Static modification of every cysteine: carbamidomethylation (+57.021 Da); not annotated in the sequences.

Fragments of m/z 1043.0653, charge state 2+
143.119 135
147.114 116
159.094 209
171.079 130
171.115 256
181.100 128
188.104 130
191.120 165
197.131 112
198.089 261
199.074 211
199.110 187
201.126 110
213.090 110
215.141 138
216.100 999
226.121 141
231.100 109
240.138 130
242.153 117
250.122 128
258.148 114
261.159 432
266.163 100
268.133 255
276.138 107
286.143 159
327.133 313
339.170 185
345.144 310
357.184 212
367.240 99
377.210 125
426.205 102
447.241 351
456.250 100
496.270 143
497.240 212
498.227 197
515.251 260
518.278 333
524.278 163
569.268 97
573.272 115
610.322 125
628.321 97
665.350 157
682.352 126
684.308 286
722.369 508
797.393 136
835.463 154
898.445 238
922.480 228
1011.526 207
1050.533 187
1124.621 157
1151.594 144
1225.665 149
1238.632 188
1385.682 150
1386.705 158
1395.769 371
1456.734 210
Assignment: FSPTSAVGLTLLTLCFTEK
Conf.: 0.99
Alternative assignments: none close
PTMs: only the fixed ones; Calculated mass: 2084.0864 Da; Precursor mass error: +14.2 ppm; Share of listed intensity explained: 17%; Bonds covered: 10 of 18; Order taken from the database: F1-V7, G8-L9, T17-E18
Interpreted peaks:
y1: 147.114
y2-H2O: 258.148
y3: 377.210
y4: 524.278
b6-H2O: 573.272
y5: 684.308
y6: 797.393
y7: 898.445
y8: 1011.526
y9: 1124.621
y10: 1225.665
y12: 1395.769

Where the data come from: The sample is from Borreliella burgdorferi. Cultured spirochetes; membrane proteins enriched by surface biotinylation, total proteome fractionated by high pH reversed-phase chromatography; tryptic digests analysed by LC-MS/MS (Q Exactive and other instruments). The sample: strain: B31; time: stationary phase; method: Q Exactive.